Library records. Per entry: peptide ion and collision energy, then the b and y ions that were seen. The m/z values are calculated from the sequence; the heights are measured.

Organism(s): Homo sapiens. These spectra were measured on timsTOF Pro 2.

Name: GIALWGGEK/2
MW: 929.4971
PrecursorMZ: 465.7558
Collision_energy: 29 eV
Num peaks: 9
242.150 100 b3
333.177 98 y3
390.198 91 y4
541.313 42 b5
576.278 77 y5
655.356 36 b7
689.362 92 y6
760.399 53 y7
784.399 42 b8

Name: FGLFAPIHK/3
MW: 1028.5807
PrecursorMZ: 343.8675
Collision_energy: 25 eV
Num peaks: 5
284.172 90 y2
397.256 79 y3
494.309 52 y4
565.346 53 y5
712.414 100 y6

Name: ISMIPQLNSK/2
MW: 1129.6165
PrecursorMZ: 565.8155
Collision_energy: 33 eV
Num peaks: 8
332.164 100 b3
445.248 93 b4
461.272 60 y4
670.359 44 b6
686.383 42 y6
799.467 22 y7
930.508 75 y8
1017.540 51 y9

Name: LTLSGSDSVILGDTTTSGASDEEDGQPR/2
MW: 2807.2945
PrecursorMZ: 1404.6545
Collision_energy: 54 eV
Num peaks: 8
215.139 9 b2
572.279 100 y5
674.336 9 b7
945.391 50 y8
973.520 58 b10
1032.423 94 y9
1348.561 58 y13
1449.609 80 y14

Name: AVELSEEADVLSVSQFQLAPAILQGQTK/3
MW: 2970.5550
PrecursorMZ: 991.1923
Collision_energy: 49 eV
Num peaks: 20
413.239 64 b4
433.241 65 y4
478.282 61 y9++
561.299 51 y5
629.314 8 b6
674.383 52 y6
758.357 52 b7
787.467 42 y7
829.394 15 b8
858.504 27 y8
944.421 35 b9
955.557 100 y9
1026.594 59 y10
1043.489 33 b10
1139.678 98 y11
1156.573 46 b11
1267.737 52 y12
1414.805 7 y13
1429.706 7 b14
1629.896 18 y15